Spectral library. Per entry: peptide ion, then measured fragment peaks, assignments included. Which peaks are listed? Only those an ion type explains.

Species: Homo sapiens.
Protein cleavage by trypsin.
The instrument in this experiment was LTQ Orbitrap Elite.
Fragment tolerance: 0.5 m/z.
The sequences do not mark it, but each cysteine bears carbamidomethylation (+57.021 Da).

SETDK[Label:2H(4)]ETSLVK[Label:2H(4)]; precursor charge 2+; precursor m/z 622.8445
• 217.04 (5%) = b2
• 514.98 (32%) = y9 2+
• 613.89 (100%) = p-H2O 2+
• 680.37 (11%) = y6
• 694.32 (4%) = b6
• 812.55 (10%) = y7
• 813.58 (6%) = y7 iso1
• 995.60 (6%) = b9
• 996.59 (3%) = b9 iso1
• 1028.56 (9%) = y9
• 1029.72 (3%) = y9 iso1
• 1094.52 (11%) = b10
• 1095.63 (3%) = b10 iso1
How sure: very high

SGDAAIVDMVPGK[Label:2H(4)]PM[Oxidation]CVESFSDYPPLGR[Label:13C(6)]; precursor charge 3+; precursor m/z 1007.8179
• 402.29 (3%) = b5
• 515.23 (6%) = b6
• 545.25 (22%) = y5
• 546.38 (3%) = y5 iso1
• 596.30 (3%) = b7-H2O
• 708.46 (10%) = y6
• 729.29 (4%) = b8
• 860.44 (14%) = b9
• 888.76 (11%) = y15 2+
• 941.47 (16%) = b10-H2O
• 959.50 (27%) = b10
• 1032.14 (100%) = y18 2+
• 1081.83 (17%) = y19 2+
• 1144.56 (10%) = y10
• 1145.72 (9%) = y10 iso1
• 1146.97 (12%) = y20 2+
• 1204.79 (28%) = y21 2+
• 1239.13 (42%) = b23 2+
• 1254.24 (45%) = y22 2+
• 1310.68 (20%) = y23 2+
• 1354.68 (16%) = y12-H2O
• 1355.60 (12%) = y12-H2O iso1
• 1392.92 (7%) = b26 2+
• 1489.63 (4%) = b15
• 1490.66 (3%) = b15 iso1
How sure: very high